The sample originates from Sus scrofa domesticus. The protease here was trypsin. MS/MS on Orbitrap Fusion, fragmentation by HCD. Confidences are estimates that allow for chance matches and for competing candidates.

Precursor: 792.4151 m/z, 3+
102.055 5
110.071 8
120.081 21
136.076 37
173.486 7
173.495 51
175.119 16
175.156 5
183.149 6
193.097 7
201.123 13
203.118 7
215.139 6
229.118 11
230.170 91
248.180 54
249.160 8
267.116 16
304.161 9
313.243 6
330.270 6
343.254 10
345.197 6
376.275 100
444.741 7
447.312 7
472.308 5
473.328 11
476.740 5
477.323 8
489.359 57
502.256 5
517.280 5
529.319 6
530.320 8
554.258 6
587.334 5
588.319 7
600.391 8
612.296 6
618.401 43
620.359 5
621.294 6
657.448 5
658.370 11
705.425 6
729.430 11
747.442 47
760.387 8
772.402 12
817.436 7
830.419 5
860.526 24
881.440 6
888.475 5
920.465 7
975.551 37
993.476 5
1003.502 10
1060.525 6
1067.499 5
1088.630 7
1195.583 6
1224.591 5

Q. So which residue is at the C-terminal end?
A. It is lysine (K).

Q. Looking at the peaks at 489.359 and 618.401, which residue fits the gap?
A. The gap amounts to 129.042; the matching residue is glutamate (E) at residue mass 129.043.

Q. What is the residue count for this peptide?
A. Length: 16 residues.

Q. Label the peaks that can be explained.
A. immonium E (102.055); immonium F (120.081); immonium Y (136.076); int. ID-CO (201.123); int. ID (229.118); tag ion (230.170); a2 (267.116); y1 (376.275); int. K(tmt)N (472.308); b6 2+ (476.740); y2 (489.359); int. DK(tmt)N (587.334); y3-H2O (600.391); y3 (618.401); int. FDK(tmt) (620.359); int. DK(tmt)NA (658.370); y4-H2O (729.430); y4 (747.442); b5-CH4SO (817.436); y5 (860.526); b5 (881.440); b6-CH4SO (888.475); y6 (975.551); b7-CH4SO (1003.502); b8-CH4SO (1060.525); b7 (1067.499); y7 (1088.630)

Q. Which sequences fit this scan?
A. M(ox)FDK(tmt)NADGYIDLEELK(tmt) 90%

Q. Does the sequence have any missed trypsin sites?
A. Number missed: 1, directly after K4.

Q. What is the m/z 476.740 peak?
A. The ion b6 2+ accounts for m/z 476.740: the first 6 residues (MFDKNA), charge 2+.